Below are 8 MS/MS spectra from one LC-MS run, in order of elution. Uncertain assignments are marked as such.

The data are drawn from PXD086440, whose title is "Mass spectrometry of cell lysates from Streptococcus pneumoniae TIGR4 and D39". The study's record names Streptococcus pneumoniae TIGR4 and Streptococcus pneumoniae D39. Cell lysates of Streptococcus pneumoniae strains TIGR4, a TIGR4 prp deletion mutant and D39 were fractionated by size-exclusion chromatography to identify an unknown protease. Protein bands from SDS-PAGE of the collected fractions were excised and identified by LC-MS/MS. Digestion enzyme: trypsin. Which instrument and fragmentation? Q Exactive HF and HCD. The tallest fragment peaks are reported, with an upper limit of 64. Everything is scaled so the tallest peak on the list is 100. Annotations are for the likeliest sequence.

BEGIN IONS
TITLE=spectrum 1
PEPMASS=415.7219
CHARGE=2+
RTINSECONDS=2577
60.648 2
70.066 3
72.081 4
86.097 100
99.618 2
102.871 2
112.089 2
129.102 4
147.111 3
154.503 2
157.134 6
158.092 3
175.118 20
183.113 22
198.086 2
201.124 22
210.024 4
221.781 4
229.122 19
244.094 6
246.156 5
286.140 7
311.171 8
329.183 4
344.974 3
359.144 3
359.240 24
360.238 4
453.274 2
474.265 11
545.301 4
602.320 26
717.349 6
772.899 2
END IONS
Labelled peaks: {"175.118": "y1+ +R", "246.156": "y2+ +A", "359.240": "y3+ +I", "474.265": "y4+ +D", "545.301": "y5+ +A", "602.320": "y6+ +G", "717.349": "y7+ +N[Deamidated]", "286.140": "b3+ +LN[Deamidated]G", "158.092": "y1-NH3+", "201.124": "a2+", "244.094": "internal-N[Deamidated]GA", "86.097": "immonium L/I"}
Best match: LN[Deamidated]GADIAR
Conf.: 99%
Formula: C34H59N11O13 | Calculated mass: 829.4294 Da | Precursor error: -0.2 ppm

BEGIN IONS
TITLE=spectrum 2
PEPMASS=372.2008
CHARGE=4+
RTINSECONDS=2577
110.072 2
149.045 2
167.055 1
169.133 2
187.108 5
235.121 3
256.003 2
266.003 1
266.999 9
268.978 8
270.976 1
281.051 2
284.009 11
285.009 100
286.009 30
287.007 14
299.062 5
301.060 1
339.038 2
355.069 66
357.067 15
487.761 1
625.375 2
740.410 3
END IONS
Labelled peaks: {"625.375": "y6+", "740.410": "y7+ +N[Deamidated]", "487.761": "y9++ +PH", "187.108": "a2+", "110.072": "immonium H"}
Best match: DVTPVPHN[Deamidated]GARPPK
Conf.: 55%
Competing matches: anything else - 45%

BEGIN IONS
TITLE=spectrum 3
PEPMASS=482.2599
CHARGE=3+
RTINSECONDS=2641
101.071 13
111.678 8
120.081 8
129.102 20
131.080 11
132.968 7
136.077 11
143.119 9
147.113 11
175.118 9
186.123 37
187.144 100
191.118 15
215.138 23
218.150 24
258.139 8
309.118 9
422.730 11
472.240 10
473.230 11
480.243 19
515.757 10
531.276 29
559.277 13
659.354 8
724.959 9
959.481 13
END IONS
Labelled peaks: {"147.113": "y1+ +K", "218.150": "y2+ +A", "531.276": "y5+ +PSE", "422.730": "y8++ +GQK", "959.481": "y9+ +N[Deamidated]", "480.243": "y9++", "515.757": "y10++ +A", "559.277": "y11++ +S", "215.138": "b2+ +TL", "129.102": "y1-H2O+", "187.144": "a2+", "101.071": "immonium Q"}
Best match: TLLSAN[Deamidated]GQKPSEAK
Conf.: 98%
Formula: C61H105N17O23 | Calculated mass: 1443.7569 Da | Precursor error: +0.7 ppm

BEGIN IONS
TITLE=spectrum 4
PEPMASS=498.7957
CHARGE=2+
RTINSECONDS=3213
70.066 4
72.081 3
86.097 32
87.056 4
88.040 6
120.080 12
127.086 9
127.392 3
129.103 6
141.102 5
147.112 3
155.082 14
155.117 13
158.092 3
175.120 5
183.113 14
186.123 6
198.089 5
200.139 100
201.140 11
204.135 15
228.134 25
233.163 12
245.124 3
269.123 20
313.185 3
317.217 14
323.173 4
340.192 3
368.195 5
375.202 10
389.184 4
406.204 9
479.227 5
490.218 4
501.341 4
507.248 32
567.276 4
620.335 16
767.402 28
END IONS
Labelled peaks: {"147.112": "y1+ +K", "204.135": "y2+ +G", "317.217": "y3+ +I", "501.341": "y5+ +AI", "155.082": "b2+ +[Delta:H(2)C(2)]-AG", "269.123": "b3+ +N", "368.195": "b4+ +V", "129.103": "y1-H2O+", "186.123": "y2-H2O+", "479.227": "b5-NH3+", "70.066": "a1+", "127.086": "a2+", "72.081": "immonium V", "86.097": "immonium L/I", "87.056": "immonium N"}
Best match: [Delta:H(2)C(2)]-AGNVQAIIGK
Conf.: 85%
Competing matches: anything else - 15%
Calculated mass: 995.5764 Da | Precursor error: +0.5 ppm

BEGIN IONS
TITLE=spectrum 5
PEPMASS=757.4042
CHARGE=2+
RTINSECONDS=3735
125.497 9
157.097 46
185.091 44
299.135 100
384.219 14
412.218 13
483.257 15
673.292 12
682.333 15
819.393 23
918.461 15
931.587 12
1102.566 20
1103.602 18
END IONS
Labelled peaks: {"682.333": "y6+", "819.393": "y7+ +H", "918.461": "y8+ +V", "185.091": "b2+ +[Delta:H(2)C(2)]-SA", "299.135": "b3+ +N", "412.218": "b4+ +I", "483.257": "b5+ +A", "157.097": "a2+", "384.219": "a4+"}
Best match: [Delta:H(2)C(2)]-SANIALVHYTDGVK
Conf.: 85%
Competing matches: anything else - 15%
Calculated mass: 1512.7936 Da | Precursor error: +0.1 ppm

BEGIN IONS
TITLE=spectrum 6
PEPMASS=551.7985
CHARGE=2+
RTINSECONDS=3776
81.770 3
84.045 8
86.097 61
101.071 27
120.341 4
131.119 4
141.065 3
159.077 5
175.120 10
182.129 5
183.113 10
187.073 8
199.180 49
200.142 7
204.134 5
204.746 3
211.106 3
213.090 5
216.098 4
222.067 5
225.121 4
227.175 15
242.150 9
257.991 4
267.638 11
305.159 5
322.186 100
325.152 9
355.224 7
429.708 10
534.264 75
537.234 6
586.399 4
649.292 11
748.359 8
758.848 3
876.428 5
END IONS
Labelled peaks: {"175.120": "y1+ +R", "322.186": "y2+ +F", "534.264": "y4+ +PD", "267.638": "y4++", "649.292": "y5+ +D", "325.152": "y5++", "748.359": "y6+ +V", "876.428": "y7+ +Q", "227.175": "b2+ +LL", "305.159": "y2-NH3+", "429.708": "y7-H2O++", "199.180": "a2+", "242.150": "internal-LQ", "84.045": "immonium Q-NH3", "86.097": "immonium L/I", "101.071": "immonium Q"}
Best match: LLQVDPDFR
Conf.: 99%
Formula: C50H79N13O15 | Calculated mass: 1101.5819 Da | Precursor error: +0.5 ppm

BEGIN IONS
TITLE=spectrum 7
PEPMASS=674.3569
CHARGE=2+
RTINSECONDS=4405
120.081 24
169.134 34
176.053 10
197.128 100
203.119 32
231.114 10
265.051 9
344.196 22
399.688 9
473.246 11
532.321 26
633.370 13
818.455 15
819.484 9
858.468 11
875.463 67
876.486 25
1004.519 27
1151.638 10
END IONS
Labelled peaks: {"532.321": "y4+", "633.370": "y5+ +T", "818.455": "y7+ +GQ", "875.463": "y8+ +G", "1004.519": "y9+ +E", "197.128": "b2+ +[Delta:H(2)C(2)]-LG", "344.196": "b3+ +F", "473.246": "b4+ +E", "169.134": "a2+", "120.081": "immonium F"}
Best match: [Delta:H(2)C(2)]-LGFEGGQTPLFR
Conf.: 85%
Competing matches: anything else - 15%
Calculated mass: 1346.6983 Da | Precursor error: +0.7 ppm

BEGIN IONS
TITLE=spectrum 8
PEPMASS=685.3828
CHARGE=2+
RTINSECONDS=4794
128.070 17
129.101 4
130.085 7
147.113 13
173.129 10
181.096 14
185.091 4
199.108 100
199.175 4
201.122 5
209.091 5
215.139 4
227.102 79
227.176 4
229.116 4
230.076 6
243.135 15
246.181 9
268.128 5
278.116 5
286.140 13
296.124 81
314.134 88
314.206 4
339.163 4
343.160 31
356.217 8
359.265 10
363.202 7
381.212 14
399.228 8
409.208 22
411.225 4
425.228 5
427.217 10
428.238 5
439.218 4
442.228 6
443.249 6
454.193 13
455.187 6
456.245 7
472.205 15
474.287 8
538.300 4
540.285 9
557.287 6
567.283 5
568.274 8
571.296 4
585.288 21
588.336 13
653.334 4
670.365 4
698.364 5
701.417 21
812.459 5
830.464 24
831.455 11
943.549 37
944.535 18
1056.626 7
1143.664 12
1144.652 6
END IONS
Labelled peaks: {"147.113": "y1+ +K", "246.181": "y2+ +V", "359.265": "y3+ +L", "474.287": "y4+ +D", "588.336": "y5+ +N", "701.417": "y6+ +L", "830.464": "y7+ +E", "943.549": "y8+ +L", "1056.626": "y9+ +I", "1143.664": "y10+ +S", "227.102": "b2+ +[Delta:H(2)C(2)]-EA", "314.134": "b3+ +S", "427.217": "b4+ +I", "129.101": "y1-H2O+", "130.085": "y1-NH3+", "812.459": "y7-H2O+", "209.091": "b2-H2O+", "296.124": "b3-H2O+", "409.208": "b4-H2O+", "128.070": "a1+", "199.108": "a2+", "286.140": "a3+", "173.129": "internal-SI-CO", "201.122": "internal-SI", "215.139": "internal-LE-CO", "227.176": "internal-IL", "229.116": "internal-DL", "230.076": "internal-ND", "243.135": "internal-LE", "314.206": "internal-SIL", "343.160": "internal-LND", "356.217": "internal-ILE", "442.228": "internal-NDLV", "443.249": "internal-SILE", "456.245": "internal-LNDL", "472.205": "internal-ELND"}
Best match: [Delta:H(2)C(2)]-EASILELNDLVK
Conf.: 85%
Competing matches: anything else - 15%
Calculated mass: 1368.7500 Da | Precursor error: +0.7 ppm